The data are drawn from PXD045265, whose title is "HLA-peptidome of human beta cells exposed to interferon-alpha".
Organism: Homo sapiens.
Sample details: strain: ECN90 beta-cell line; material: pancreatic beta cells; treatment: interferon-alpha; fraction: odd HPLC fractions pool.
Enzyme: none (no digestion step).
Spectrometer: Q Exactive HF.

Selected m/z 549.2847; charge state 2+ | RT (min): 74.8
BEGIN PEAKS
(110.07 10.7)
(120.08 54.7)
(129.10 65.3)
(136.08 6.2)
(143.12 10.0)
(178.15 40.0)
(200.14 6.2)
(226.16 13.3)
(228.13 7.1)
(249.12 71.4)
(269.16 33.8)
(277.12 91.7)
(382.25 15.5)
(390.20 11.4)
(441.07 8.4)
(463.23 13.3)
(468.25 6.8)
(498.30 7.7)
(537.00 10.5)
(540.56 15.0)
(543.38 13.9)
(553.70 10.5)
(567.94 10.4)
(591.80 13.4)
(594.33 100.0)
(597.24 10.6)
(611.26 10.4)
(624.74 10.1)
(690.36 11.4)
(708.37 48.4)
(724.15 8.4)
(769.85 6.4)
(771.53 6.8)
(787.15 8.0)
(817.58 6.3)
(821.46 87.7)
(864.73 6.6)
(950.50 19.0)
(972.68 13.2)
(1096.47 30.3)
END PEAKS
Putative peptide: FELNPDLHL
Confidence in the match: 99%
Chemical formula: C51H76N12O15
Theoretical neutral mass: 1096.5553 Da
Precursor error: -0.4 ppm
Share of listed intensity explained: 63%
Source protein: Nardilysin (NRDC, O43847)
Protein positions: 648-656
Protein's organism: Homo sapiens
Observed mass: 1096.555 Da
Stretches of unproven order: P5-D6, H8-L9
Interpreted peaks:
y2	269.16
y3	382.25
y5	594.33
y6	708.37
y7	821.46
y8	950.50
b2	277.12
b3	390.20
y6-H2O	690.36
a2	249.12
int LN-CO	200.14
int LN	228.13
int PDLH	463.23
imm. H	110.07
imm. F	120.08